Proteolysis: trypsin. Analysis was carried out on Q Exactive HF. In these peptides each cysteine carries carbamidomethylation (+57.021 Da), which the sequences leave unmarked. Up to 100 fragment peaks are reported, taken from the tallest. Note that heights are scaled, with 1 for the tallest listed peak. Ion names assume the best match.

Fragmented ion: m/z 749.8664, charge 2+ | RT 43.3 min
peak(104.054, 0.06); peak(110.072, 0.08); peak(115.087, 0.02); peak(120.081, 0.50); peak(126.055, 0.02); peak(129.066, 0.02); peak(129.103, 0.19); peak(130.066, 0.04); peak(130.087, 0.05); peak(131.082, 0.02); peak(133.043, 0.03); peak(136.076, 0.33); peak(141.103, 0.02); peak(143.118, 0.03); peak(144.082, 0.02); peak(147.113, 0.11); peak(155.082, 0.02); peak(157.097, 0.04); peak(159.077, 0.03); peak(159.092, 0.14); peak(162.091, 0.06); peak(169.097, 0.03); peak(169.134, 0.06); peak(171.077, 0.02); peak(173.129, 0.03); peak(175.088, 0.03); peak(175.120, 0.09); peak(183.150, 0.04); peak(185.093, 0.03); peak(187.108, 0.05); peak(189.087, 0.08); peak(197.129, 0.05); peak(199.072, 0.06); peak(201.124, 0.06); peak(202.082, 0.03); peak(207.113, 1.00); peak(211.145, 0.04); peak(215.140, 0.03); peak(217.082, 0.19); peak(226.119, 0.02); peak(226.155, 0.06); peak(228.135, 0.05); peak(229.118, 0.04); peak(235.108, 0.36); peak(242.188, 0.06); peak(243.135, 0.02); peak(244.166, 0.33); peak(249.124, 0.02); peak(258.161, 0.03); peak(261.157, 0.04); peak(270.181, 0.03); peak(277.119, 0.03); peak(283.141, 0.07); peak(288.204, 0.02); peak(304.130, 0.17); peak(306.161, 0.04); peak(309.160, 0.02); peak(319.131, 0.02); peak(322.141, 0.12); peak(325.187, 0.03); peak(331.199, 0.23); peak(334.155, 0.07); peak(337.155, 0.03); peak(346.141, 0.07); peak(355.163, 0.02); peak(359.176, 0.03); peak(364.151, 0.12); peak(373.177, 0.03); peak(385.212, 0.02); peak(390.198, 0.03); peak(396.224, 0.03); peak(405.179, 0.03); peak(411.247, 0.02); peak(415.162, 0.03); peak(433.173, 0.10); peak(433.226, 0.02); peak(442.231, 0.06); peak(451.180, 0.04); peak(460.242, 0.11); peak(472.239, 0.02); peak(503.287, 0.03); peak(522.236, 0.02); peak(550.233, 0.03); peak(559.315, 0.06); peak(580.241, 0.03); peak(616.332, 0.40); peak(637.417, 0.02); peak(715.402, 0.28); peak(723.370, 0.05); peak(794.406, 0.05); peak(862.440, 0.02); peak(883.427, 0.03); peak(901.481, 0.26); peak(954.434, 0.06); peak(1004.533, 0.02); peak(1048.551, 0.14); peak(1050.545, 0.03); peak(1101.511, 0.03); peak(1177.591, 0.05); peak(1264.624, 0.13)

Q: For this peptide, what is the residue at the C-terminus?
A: Lysine, i.e. K.

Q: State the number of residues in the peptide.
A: A total of 13 residues.

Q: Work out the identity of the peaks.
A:
ion	m/z
y1	147.113
y2	244.166
y3	331.199
y4	460.242
y5	559.315
y6	616.332
y7	715.402
y8	901.481
y9	1048.551
y10	1177.591
y11	1264.624
b2	235.108
b3	322.141
b4	451.180
y1-H2O	129.103
y1-NH3	130.087
y2-H2O	226.155
y4-H2O	442.231
b3-H2O	304.130
b4-H2O	433.173
b5-H2O	580.241
a2	207.113
int. VG	157.097
int. SP	185.093
int. SE-CO	189.087
int. SE-H2O	199.072
int. VE-CO	201.124
int. SE	217.082
int. VE	229.118
int. EF-CO	249.124
int. EF	277.119
int. FW-CO	306.161
int. FW	334.155
int. FSE-H2O	346.141
int. FSE	364.151
int. VGVE	385.212
int. FWV	433.226
int. SEFW	550.233
immonium F	120.081
immonium W	159.092

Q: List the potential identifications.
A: SFSEFWVGVESPK - 0.99

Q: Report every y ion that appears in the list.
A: y1, y2, y3, y4, y5, y6, y7, y8, y9, y10 and y11.

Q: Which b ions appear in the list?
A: b2, b3 and b4.